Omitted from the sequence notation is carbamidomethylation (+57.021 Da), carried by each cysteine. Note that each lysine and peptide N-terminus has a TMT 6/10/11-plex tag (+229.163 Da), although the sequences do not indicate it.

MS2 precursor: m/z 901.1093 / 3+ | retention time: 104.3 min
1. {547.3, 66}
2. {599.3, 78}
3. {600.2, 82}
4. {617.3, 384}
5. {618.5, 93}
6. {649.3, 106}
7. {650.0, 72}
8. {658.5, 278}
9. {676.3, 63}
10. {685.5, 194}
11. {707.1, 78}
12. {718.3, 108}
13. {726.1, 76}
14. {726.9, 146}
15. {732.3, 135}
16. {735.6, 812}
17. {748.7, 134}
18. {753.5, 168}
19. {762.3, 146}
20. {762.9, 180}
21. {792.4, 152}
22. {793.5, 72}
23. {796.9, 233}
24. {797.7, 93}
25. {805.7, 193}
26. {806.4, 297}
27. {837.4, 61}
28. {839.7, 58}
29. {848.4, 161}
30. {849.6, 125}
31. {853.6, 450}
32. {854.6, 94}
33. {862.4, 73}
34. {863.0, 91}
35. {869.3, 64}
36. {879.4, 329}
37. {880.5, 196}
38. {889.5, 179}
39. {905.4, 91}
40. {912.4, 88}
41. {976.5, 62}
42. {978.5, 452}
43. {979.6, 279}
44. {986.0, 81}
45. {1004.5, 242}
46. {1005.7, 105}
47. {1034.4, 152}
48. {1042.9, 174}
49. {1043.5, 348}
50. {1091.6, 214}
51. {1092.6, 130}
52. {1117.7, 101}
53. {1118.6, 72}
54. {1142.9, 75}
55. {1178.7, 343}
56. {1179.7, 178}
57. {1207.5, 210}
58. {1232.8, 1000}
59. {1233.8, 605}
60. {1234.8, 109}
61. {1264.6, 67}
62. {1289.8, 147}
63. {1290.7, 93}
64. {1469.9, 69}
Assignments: 547.3 (b3), 599.3 (y5-H2O), 617.3 (y5), 618.5 (y5 iso1), 649.3 (y11-H2O++), 658.5 (y11++), 676.3 (b4), 707.1 (y12++), 732.3 (y6), 735.6 (y13++), 753.5 (b13-H2O++), 762.3 (b13++ or y21+++), 796.9 (b14-H2O++), 848.4 (b6), 853.6 (b15-H2O++), 879.4 (y7), 880.5 (y7 iso1), 905.4 (b7), 978.5 (y8), 979.6 (y8 iso1), 1004.5 (b8), 1005.7 (b8 iso1), 1042.9 (b18++), 1091.6 (y9), 1092.6 (y9 iso1), 1117.7 (b9), 1118.6 (b9 iso1), 1178.7 (y10), 1179.7 (y10 iso1), 1232.8 (b10), 1233.8 (b10 iso1), 1264.6 (b22++), 1289.8 (b11), 1290.7 (b11 iso1), 1469.9 (y13)
Proposed sequence: GMEQ[Deamidated]TAGVIDGPHSIVFDQAENR [very high]
Modified residues: deamidation on Q4
Elemental formula: C112[13C]4H182N31[15N]O40S
Theoretical neutral mass: 2700.3016 Da
Precursor error: +1.6 ppm
Bond coverage: 16 of 22
Species: Paratrimastix pyriformis
Stretches of unproven order: G1-E3, T5-A6, Q19-N22

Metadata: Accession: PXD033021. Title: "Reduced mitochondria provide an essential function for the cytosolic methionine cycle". The sample under study is from Paratrimastix pyriformis. Conditions of this sample: material: cells; tmt channels: differential centrifugation subcellular fractions (LOPIT). Proteins were proteolysed with trypsin. Fragmentation by CID; spectra measured on Orbitrap Fusion. Fragment tolerance: 0.5 m/z.